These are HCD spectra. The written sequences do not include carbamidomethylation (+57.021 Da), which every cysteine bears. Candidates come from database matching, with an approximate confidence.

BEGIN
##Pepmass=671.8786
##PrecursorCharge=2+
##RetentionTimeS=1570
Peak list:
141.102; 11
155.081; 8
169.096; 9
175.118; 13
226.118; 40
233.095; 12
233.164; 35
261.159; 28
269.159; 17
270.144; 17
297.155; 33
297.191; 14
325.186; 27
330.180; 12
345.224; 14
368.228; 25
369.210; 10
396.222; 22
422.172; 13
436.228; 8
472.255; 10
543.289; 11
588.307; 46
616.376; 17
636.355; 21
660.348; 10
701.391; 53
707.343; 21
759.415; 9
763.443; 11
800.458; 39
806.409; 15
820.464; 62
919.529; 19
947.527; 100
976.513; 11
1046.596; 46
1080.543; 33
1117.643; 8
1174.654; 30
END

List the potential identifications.
APGAVFVLGGEGLR
Conf.: secure, 99%

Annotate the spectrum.
141.102 = a2, 155.081 = internal PG, 169.096 = b2, 175.118 = y1, 226.118 = b3, 269.159 = a4, 297.155 = b4, 325.186 = internal PGAV, 345.224 = y3, 368.228 = a5, 396.222 = b5, 472.255 = internal PGAVF, 543.289 = b6, 588.307 = y6, 636.355 = y13^2, 701.391 = y7, 800.458 = y8, 947.527 = y9, 1046.596 = y10, 1174.654 = y12

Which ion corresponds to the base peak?
What appears at m/z 947.527 is y9, namely the last 9 residues (FVLGGEGLR), charge 1+.

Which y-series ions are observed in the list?
y1, y3, y6, y7, y8, y9, y10, y12 and y13.